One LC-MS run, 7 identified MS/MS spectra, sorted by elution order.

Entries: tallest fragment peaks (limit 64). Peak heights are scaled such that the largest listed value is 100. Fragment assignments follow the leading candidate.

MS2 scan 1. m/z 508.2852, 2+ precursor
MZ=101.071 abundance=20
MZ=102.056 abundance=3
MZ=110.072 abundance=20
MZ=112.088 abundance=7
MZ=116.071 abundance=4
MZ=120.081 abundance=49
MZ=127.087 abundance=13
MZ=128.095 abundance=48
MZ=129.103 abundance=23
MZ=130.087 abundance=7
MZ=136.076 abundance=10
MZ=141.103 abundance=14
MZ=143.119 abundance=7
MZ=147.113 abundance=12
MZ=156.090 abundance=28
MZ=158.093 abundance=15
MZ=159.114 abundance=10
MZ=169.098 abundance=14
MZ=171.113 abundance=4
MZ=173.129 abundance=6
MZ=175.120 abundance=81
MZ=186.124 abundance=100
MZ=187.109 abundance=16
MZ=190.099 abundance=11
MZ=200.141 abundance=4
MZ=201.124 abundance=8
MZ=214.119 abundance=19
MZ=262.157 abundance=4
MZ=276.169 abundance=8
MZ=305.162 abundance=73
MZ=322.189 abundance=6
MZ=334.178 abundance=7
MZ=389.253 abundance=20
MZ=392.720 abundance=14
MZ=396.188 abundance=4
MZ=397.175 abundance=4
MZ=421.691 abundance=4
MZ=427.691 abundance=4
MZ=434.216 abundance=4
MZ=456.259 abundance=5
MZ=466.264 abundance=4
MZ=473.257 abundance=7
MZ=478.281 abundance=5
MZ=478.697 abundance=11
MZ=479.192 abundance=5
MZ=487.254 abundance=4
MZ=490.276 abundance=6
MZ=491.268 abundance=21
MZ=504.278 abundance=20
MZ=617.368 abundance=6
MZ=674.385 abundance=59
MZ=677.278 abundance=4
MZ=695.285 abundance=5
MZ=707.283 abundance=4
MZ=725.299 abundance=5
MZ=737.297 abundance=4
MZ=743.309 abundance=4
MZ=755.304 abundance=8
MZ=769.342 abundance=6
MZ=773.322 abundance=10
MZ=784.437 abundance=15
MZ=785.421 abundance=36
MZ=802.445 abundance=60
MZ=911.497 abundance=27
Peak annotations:
175.12 → y1
276.17 → y2
389.25 → y3
504.28 → y4
617.37 → y5
674.39 → y6
802.45 → y7
214.12 → b2
158.09 → y1-NH3
487.25 → y4-NH3
784.44 → y7-H2O
785.42 → y7-NH3
392.72 → y7-H2O^2
186.12 → a2
143.12 → GI-CO internal
171.11 → GI internal
101.07 → imm. Q
112.09 → imm. R-NH3
Peptide: NVQGIDLTR
P(correct): 0.99

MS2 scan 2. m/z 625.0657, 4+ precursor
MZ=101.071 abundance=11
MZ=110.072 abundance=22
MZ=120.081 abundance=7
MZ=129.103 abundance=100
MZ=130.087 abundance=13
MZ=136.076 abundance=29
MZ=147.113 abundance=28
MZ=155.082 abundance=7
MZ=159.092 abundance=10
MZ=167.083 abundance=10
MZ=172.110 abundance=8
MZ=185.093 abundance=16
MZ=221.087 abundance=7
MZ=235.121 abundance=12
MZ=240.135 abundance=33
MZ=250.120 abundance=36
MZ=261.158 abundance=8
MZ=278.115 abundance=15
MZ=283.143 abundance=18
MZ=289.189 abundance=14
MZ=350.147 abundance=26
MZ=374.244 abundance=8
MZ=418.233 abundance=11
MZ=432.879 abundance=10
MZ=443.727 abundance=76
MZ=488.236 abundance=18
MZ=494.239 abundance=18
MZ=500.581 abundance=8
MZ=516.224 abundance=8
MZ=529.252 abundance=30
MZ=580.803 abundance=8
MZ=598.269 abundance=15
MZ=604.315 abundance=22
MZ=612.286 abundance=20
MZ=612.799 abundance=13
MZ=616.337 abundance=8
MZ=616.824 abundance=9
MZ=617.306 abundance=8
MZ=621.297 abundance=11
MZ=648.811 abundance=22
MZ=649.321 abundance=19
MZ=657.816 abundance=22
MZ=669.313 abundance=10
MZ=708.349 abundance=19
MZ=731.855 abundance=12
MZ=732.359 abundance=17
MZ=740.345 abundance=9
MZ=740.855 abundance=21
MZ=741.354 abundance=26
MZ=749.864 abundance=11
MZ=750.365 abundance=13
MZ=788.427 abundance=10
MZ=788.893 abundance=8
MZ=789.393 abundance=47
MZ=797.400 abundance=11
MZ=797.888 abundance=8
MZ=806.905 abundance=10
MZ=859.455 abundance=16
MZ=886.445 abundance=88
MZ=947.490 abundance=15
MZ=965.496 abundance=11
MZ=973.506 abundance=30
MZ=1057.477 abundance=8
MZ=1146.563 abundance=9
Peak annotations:
147.11 → y1
289.19 → y3
418.23 → y4
604.32 → y5
789.39 → y7
886.45 → y8
443.73 → y8^2
965.50 → b8
657.82 → b11^2
749.86 → b13^2
129.10 → y1-H2O
130.09 → y1-NH3
240.14 → b2-H2O
947.49 → b8-H2O
648.81 → b11-H2O^2
740.86 → b13-H2O^2
741.35 → b13-NH3^2
797.40 → b14-H2O^2
797.89 → b14-NH3^2
155.08 → PG internal
167.08 → PS-H2O internal
185.09 → PS internal
235.12 → PH internal
283.14 → PGQ internal
350.15 → PHD internal
598.27 → PGQWE internal
708.35 → PM(ox)LHNV internal
101.07 → imm. Q
110.07 → imm. H
159.09 → imm. W
750.37 → b13^2 M+1
Peptide: EKPM(ox)LHNVPHDPSLPGQWEAAK
P(correct): 0.90

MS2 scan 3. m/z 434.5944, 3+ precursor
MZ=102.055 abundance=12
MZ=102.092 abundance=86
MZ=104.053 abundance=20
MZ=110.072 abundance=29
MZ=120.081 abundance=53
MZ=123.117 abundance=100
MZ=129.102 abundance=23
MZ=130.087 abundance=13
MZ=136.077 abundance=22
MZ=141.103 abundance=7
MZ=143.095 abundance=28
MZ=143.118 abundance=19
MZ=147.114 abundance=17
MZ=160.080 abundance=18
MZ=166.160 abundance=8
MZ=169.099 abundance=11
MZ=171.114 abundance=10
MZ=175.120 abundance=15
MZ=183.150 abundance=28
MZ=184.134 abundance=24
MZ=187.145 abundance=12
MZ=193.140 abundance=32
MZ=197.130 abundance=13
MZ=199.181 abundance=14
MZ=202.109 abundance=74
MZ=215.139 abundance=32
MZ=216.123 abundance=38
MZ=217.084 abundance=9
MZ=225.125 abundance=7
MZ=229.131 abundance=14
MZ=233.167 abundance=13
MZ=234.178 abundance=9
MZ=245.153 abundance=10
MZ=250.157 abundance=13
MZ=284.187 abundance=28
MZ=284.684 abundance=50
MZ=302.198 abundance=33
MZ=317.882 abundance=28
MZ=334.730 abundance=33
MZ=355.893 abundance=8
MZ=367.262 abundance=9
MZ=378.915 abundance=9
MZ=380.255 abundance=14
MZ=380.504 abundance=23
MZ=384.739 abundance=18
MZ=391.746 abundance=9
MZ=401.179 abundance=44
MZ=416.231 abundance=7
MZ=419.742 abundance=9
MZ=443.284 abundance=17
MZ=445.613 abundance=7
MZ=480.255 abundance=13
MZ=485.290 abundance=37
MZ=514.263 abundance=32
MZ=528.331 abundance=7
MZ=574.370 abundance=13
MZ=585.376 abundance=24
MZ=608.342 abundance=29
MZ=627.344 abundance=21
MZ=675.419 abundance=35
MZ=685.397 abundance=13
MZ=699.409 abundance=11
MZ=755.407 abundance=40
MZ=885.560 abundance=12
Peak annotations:
175.12 → y1
574.37 → y5
675.42 → y6
885.56 → y8
443.28 → y8^2
514.26 → b5
627.34 → b6
104.05 → imm. M
Peptide: MTIAPITGTIKR
P(correct): 0.90

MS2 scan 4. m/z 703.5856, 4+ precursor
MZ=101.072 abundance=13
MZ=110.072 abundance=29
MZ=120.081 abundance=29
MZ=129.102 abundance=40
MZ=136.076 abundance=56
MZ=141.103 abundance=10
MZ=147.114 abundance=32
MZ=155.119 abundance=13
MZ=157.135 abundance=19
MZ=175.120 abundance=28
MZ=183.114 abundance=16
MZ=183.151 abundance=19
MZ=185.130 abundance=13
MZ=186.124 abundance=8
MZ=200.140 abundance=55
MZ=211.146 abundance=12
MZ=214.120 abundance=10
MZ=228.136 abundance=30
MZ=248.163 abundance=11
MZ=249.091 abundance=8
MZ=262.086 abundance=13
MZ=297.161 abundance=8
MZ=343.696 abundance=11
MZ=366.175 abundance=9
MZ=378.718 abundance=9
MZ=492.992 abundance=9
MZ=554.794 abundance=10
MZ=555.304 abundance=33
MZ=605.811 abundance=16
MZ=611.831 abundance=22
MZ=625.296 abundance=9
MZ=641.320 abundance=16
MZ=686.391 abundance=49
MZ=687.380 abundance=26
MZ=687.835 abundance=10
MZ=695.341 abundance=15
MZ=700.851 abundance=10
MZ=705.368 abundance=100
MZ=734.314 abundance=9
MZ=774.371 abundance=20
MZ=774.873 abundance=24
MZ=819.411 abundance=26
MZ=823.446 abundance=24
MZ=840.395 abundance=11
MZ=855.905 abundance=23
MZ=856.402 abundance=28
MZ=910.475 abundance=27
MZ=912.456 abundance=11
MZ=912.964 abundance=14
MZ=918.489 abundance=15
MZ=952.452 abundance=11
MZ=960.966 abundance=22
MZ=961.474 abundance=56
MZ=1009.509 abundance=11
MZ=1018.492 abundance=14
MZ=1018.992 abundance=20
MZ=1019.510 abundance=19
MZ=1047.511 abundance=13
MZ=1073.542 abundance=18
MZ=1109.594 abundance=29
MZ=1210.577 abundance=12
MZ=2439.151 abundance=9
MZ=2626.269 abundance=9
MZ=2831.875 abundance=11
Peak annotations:
175.12 → y1
686.39 → y6
343.70 → y6^2
823.45 → y7
910.48 → y8
1073.54 → y9
1210.58 → y10
605.81 → y10^2
774.37 → y13^2
855.91 → y14^2
912.46 → y15^2
960.97 → y16^2
1018.49 → y17^2
228.14 → b2
952.45 → y16-NH3^2
297.16 → b3-H2O
200.14 → a2
110.07 → imm. H
136.08 → imm. Y
774.87 → y13^2 M+1
856.40 → y14^2 M+1
912.96 → y15^2 M+1
1018.99 → y17^2 M+1
Peptide: NLSTM(ox)NVDPLYSSYHYSHPTLAER
P(correct): 0.99

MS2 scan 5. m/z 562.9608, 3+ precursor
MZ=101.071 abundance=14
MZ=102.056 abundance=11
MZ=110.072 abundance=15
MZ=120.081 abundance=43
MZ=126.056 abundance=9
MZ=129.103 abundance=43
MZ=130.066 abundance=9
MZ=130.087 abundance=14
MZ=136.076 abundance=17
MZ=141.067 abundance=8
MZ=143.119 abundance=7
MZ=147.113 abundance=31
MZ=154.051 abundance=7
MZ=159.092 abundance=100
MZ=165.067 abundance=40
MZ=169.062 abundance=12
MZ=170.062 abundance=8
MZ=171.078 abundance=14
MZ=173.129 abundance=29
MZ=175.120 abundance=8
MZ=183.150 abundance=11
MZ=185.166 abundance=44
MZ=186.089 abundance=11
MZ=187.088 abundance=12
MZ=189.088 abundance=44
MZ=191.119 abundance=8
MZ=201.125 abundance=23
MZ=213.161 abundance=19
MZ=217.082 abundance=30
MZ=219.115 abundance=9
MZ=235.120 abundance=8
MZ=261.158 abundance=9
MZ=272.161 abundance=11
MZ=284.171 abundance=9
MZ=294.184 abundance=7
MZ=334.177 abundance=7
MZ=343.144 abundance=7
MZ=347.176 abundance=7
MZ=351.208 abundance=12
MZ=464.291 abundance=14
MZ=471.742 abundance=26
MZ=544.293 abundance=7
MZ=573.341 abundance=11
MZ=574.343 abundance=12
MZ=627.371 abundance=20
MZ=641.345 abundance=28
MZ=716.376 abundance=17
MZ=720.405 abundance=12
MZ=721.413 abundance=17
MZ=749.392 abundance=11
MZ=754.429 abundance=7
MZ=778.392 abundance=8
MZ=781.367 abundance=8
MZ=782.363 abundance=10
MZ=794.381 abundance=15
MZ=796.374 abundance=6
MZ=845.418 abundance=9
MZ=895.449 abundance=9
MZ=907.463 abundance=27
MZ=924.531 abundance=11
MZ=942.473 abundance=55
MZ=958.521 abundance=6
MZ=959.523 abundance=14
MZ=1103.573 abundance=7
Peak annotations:
147.11 → y1
294.18 → y2
627.37 → y5
1103.57 → y9
186.09 → b2
129.10 → y1-H2O
130.09 → y1-NH3
169.06 → b2-NH3
110.07 → imm. H
120.08 → imm. F
Peptide: ANPSTLTNNFPHVFK
P(correct): 0.90

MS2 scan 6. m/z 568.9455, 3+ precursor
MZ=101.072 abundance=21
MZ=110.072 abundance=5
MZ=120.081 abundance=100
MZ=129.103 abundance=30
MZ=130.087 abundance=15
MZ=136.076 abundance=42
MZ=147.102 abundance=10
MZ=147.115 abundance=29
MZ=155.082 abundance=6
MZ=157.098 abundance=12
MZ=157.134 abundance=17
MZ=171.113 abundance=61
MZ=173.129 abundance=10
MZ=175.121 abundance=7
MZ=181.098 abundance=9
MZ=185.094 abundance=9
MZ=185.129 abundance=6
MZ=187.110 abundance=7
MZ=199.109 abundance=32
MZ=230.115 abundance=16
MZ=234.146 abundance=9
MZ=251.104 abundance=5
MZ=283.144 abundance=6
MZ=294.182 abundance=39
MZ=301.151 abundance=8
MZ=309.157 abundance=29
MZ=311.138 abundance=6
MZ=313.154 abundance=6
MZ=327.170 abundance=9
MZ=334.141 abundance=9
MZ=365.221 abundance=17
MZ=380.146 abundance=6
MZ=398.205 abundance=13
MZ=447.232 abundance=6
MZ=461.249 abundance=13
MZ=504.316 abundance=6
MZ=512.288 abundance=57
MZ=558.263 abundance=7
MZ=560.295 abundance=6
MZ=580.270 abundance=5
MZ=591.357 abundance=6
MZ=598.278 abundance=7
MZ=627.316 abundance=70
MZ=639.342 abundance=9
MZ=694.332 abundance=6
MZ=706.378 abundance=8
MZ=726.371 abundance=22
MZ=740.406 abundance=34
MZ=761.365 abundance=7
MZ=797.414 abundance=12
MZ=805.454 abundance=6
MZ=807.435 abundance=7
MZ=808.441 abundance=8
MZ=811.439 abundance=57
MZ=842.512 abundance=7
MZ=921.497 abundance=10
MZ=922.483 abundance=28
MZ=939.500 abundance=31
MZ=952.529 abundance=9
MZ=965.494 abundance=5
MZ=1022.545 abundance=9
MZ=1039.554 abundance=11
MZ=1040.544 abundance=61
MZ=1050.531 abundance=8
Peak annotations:
147.12 → y1
234.15 → y2
639.34 → y5
726.37 → y6
797.41 → y7
598.28 → b7
761.37 → b8
129.10 → y1-H2O
130.09 → y1-NH3
580.27 → b7-H2O
313.15 → PGSA internal
380.15 → SYE internal
120.08 → imm. F
136.08 → imm. Y
Peptide: DGPGSALYFASYEISK
P(correct): 0.90

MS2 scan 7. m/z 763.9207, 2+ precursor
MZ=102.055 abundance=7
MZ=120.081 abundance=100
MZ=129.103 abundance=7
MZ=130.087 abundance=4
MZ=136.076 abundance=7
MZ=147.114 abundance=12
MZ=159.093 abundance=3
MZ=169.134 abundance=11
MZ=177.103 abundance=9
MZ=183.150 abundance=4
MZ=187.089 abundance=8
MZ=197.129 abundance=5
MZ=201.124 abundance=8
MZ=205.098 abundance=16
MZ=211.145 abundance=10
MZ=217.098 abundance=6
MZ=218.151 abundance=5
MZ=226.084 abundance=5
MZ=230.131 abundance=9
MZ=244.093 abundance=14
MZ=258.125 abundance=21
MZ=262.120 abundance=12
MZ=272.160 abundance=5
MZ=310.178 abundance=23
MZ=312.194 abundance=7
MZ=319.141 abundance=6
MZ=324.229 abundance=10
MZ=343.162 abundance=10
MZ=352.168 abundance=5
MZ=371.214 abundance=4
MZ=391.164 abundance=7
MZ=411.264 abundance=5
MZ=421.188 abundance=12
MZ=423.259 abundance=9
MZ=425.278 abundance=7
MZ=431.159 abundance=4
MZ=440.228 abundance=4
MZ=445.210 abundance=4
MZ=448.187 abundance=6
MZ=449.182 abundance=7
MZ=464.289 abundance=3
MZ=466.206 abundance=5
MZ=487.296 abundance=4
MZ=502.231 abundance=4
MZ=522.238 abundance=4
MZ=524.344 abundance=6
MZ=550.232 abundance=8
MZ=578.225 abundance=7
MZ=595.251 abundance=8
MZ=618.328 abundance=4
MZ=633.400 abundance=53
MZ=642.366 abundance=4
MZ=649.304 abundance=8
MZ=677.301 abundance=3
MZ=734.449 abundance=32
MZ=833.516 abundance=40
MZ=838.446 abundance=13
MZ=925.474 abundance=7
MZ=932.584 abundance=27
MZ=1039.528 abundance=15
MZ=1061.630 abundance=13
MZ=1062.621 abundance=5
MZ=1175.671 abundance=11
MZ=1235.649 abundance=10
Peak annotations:
147.11 → y1
310.18 → y2
423.26 → y3
633.40 → y5
734.45 → y6
833.52 → y7
932.58 → y8
1061.63 → y9
1175.67 → y10
205.10 → b2
352.17 → b3
466.21 → b4
595.25 → b5
129.10 → y1-H2O
130.09 → y1-NH3
187.09 → b2-H2O
449.18 → b4-NH3
578.23 → b5-NH3
677.30 → b6-NH3
177.10 → a2
183.15 → PL-CO internal
201.12 → VT internal
211.15 → PL internal
226.08 → NE-H2O internal
244.09 → NE internal
262.12 → FN internal
312.19 → TPL internal
319.14 → GFN internal
324.23 → PLI internal
343.16 → NEV internal
391.16 → FNE internal
411.26 → VTPL internal
425.28 → TPLI internal
448.19 → GFNE internal
487.30 → PLIY internal
102.06 → imm. E
120.08 → imm. F
136.08 → imm. Y
Peptide: FGFNEVVTPLIYK
P(correct): 0.99

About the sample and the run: Species: Saccharomyces cerevisiae. Sample conditions: material: mitochondria; genotype: fmp40 deletion; method: Orbitrap Exploris 480, DDA positive mode. Proteins were subjected to digestion with trypsin. Precursors were fragmented using HCD.